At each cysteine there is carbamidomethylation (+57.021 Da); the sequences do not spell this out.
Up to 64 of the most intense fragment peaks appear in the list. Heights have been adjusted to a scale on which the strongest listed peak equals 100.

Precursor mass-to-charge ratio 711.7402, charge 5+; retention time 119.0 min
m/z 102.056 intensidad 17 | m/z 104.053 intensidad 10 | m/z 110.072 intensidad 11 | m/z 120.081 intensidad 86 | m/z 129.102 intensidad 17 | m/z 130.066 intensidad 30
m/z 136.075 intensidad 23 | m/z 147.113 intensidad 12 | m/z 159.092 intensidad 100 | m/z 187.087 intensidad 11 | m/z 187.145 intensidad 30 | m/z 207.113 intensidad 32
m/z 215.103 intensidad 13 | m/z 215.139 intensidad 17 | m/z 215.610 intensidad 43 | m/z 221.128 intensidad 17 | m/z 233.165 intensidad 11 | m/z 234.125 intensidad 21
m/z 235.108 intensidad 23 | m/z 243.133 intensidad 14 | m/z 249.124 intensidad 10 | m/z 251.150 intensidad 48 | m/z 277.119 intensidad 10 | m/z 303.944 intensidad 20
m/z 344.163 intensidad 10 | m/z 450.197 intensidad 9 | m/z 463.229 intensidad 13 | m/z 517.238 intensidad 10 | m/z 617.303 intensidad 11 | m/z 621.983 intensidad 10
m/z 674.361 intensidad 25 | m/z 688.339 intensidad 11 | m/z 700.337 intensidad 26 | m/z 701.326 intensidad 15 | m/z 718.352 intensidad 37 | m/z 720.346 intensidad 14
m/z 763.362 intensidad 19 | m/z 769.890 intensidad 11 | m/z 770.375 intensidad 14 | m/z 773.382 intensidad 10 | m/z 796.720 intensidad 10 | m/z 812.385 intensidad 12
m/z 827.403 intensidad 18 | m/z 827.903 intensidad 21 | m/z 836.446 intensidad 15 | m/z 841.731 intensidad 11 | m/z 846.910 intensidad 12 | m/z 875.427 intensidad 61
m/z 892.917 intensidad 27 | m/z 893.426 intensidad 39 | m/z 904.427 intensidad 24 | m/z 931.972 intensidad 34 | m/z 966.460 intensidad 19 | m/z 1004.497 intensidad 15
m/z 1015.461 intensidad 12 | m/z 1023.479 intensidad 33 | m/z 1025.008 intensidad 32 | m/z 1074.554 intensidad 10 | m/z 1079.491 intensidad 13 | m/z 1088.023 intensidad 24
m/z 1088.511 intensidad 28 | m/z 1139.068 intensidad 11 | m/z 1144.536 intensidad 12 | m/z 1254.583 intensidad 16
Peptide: LHPDPGTWESFLENFMDGKVSYGSWYQHVK
Reliability: 0.90
Mass error: +6.9 ppm; Explained intensity: 60%; Measured neutral mass: 3553.665 Da
Identified fragments:
* 147.113 = y(1)
* 674.361 = y(5)
* 1004.497 = y(8)
* 1254.583 = y(10)
* 769.890 = y(13)^2
* 827.403 = y(14)^2
* 892.917 = y(15)^2
* 966.460 = y(16)^2
* 1023.479 = y(17)^2
* 1144.536 = y(19)^2
* 763.362 = y(19)^3
* 251.150 = b(2)
* 463.229 = b(4)
* 617.303 = b(6)
* 718.352 = b(7)
* 904.427 = b(8)
* 517.238 = b(9)^2
* 812.385 = b(14)^2
* 1015.461 = b(26)^3
* 129.102 = y(1)-H2O
* 1079.491 = y(18)-NH3^2
* 700.337 = b(7)-H2O
* 207.113 = SF-CO internal
* 215.139 = LE-CO internal
* 235.108 = SF internal
* 243.133 = LE internal
* 102.056 = imm. E
* 104.053 = imm. M
* 110.072 = imm. H
* 120.081 = imm. F
* 136.075 = imm. Y
* 159.092 = imm. W
* 827.903 = y(14)^2+i
* 893.426 = y(15)^2+i

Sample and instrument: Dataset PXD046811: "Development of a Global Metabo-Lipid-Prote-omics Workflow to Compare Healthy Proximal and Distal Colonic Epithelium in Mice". Sample from Mus musculus. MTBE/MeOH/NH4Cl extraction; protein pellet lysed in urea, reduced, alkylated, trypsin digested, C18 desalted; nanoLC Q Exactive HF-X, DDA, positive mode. Recorded for this sample: genotype: wild type; health: healthy. Proteolytic enzyme: trypsin. MS2 spectra: HCD, acquired on Q Exactive HF-X.